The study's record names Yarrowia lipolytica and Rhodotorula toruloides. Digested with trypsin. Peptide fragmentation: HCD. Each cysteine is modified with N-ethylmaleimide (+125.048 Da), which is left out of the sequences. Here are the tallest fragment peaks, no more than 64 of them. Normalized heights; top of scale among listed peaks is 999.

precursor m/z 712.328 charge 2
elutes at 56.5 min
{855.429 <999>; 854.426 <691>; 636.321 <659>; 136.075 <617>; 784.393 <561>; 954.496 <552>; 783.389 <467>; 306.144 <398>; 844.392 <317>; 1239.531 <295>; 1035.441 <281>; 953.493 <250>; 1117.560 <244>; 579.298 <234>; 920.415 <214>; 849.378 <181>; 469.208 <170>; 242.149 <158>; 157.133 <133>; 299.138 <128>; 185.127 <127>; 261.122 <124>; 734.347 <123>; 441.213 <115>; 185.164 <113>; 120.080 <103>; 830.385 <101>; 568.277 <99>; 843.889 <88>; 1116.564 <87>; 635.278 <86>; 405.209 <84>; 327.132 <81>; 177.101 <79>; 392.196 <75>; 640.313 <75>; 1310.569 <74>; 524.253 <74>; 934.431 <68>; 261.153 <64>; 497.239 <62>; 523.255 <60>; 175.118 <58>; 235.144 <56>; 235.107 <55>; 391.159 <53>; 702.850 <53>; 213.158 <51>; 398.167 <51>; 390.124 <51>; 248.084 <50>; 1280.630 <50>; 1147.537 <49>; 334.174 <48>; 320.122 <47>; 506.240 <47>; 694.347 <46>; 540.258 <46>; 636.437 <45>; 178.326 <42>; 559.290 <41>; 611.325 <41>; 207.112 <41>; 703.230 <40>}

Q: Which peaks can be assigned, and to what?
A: [(261.153, "y3"), (392.196, "y4"), (506.240, "y5"), (635.278, "y6"), (734.347, "y7"), (849.378, "y8"), (920.415, "y9"), (1035.441, "y10"), (1239.531, "y12"), (1310.569, "y13"), (185.127, "b2"), (242.149, "b3"), (157.133, "a2"), (120.080, "F immonium")]

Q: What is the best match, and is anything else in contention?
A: LAGFDADVENMGGK
Confidence: confident, 99%

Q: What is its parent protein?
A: RNA helicase (FGENESH: predicted gene_1.663, A0A0K3C877, Rhodotorula toruloides), residues 407 to 420.

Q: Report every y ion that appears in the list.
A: y3, y4, y5, y6, y7, y8, y9, y10, y12 and y13.